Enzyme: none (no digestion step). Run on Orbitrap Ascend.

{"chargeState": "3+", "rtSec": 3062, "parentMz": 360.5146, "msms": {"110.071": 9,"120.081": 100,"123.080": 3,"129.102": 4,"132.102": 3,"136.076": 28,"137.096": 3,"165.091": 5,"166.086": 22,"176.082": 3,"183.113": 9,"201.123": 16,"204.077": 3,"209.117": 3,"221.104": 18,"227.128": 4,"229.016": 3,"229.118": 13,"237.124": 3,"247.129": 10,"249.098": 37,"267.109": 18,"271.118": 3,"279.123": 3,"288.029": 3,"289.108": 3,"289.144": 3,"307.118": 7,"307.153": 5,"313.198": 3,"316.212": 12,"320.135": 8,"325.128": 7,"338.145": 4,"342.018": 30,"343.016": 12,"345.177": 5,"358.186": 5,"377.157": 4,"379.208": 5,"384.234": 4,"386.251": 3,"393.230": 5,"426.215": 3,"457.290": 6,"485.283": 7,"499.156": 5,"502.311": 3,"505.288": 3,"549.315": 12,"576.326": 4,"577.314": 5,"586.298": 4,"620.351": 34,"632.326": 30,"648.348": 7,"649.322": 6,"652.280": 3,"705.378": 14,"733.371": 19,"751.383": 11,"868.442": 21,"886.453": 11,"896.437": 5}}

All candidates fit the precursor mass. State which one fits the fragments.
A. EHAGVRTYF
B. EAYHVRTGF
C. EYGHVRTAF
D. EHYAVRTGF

A, peptide EHAGVRTYF.

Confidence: high, 99%
Matched peaks:
imm(H) 110.071
imm(F) 120.081
imm(Y) 136.076
y1 166.086
b2-H2O 249.098
b2 267.109
int(GVR) 313.198
b3-H2O 320.135
b3 338.145
b4-H2O 377.157
int(AGVR) 384.234
y4 586.298
b6-H2O 632.326
b7-H2O 733.371
b7 751.383
b8-H2O 896.437